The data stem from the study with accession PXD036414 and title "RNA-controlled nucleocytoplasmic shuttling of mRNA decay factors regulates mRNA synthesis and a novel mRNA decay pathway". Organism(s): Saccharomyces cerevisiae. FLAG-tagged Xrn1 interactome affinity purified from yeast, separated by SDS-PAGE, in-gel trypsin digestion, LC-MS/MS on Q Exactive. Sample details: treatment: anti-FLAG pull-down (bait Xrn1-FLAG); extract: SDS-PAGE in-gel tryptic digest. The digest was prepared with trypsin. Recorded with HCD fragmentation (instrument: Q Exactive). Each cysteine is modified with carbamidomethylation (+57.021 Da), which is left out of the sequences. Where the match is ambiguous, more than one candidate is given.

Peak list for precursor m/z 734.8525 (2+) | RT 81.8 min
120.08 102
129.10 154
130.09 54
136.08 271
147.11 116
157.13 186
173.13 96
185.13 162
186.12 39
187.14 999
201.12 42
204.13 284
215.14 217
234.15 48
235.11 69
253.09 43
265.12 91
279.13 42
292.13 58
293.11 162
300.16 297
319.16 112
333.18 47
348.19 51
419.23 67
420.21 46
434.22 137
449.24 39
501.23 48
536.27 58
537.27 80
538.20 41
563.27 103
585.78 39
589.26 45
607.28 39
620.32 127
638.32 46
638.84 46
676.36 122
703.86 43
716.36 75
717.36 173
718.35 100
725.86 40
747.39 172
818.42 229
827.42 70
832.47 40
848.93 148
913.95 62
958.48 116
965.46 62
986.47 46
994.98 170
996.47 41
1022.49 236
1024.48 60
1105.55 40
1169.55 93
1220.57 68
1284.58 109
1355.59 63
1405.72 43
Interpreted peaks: 147.11 -> y1 +K, 204.13 -> y2 +G, 333.18 -> y3 +E, 434.22 -> y4 +T, 563.27 -> y5 +E, 676.36 -> y6 +L, 747.39 -> y7 +A, 818.42 -> y8 +A, 965.46 -> y9 +M(ox), 1022.49 -> y10 +G, 1169.55 -> y11 +F, 1284.58 -> y12 +D, 185.13 -> b2 +IA, 300.16 -> b3 +D, 129.10 -> y1-H2O, 130.09 -> y1-NH3, 186.12 -> y2-H2O, 958.48 -> y10-CH4SO, 1105.55 -> y11-CH4SO, 157.13 -> a2, 120.08 -> immonium F
Proposed peptide: IADFGM(ox)AALETEGK, secure, 99%
Chemical formula: C63H101N15O23S; Explained intensity: 40%; Bonds covered: 12 of 13; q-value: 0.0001; From protein: Serine/threonine-protein kinase GIN4 (GIN4, Q12263); Residues: 172-185; Protein's organism: Saccharomyces cerevisiae; Neutral mass: 1467.690 Da; Order not fixed by the main ion series: I1-A2